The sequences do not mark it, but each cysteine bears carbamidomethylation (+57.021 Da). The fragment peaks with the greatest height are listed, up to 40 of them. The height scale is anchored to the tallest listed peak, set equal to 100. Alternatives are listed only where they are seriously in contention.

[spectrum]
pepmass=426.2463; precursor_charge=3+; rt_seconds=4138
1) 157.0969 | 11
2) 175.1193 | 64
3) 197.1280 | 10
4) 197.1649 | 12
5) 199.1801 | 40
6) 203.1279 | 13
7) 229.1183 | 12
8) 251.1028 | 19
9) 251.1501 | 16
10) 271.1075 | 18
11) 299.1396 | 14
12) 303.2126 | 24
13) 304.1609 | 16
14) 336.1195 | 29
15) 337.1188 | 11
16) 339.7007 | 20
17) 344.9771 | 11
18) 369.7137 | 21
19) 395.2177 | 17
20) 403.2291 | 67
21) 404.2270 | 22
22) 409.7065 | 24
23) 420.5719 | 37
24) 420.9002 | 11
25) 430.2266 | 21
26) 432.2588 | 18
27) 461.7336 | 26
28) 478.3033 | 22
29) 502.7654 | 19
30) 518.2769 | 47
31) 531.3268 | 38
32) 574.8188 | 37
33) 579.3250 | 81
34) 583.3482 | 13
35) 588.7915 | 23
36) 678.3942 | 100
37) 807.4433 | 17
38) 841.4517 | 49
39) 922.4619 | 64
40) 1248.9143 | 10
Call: KLIDEFKVER (0.99)
Mass error: -1.3 ppm; Backbone bonds with an ion: 9 of 9; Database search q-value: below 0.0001; Precursor neutral mass: 1275.717 Da; Residues whose order the peaks leave open: none
Marked peaks:
- 175.1193: y1+
- 304.1609: y2+
- 403.2291: y3+
- 531.3268: y4+
- 678.3942: y5+
- 339.7007: y5++
- 807.4433: y6+
- 404.2270: y6++
- 922.4619: y7+
- 461.7336: y7++
- 518.2769: y8++
- 574.8188: y9++
- 395.2177: y6-H2O++
- 420.5719: prec-NH3+++
- 229.1183: int(ID)

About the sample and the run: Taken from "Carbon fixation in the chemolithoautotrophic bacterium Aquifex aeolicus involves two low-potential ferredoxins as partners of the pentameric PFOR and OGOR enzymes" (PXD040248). Species: Aquifex aeolicus. Conditions of this sample: strain: VF5; material: cells; medium: SME mineral medium with H2/CO2 and thiosulfate; time: late exponential phase; extract: soluble fraction. Digested with trypsin. MS instrument: Q Exactive | fragmentation: HCD.